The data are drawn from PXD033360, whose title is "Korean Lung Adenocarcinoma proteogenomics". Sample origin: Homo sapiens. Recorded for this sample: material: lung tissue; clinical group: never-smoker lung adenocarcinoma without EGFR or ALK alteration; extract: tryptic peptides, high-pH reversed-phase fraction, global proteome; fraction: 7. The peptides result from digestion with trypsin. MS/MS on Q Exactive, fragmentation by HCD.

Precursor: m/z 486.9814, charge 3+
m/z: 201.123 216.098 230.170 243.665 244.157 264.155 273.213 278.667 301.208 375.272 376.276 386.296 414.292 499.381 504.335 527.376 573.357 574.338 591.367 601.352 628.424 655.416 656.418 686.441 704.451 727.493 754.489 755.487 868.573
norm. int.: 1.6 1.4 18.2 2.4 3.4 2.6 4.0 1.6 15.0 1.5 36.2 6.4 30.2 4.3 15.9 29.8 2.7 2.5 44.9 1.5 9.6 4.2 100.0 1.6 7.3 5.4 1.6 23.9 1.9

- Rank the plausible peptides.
  [+229.1629]-ALLEVLSQK[+229.1629]
Confidence in the match: 0.99

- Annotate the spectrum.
  376.276 (y1), 504.335 (y2), 591.367 (y3), 704.451 (y4), 301.208 (b1), 414.292 (b2), 527.376 (b3), 656.418 (b4), 755.487 (b5), 868.573 (b6), 244.157 (y2-NH3²⁺), 573.357 (y3-H2O), 574.338 (y3-NH3), 686.441 (y4-H2O), 273.213 (a1), 386.296 (a2), 499.381 (a3), 628.424 (a4), 727.493 (a5), 201.123 (int(LS)), 216.098 (int(SQ)), 230.170 (intact tag)

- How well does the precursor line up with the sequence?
  The error is 0.0 ppm, given a calculated m/z of 486.9814.

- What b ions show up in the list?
  b1, b2, b3, b4, b5 and b6.

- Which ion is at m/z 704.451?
  The annotation at m/z 704.451 is y4, which stands for the last 4 residues (LSQK), charge 1+.

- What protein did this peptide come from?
  Filamin-A (FLNA, P21333), residues 79 to 87; it is shared, with other genes numbering 2.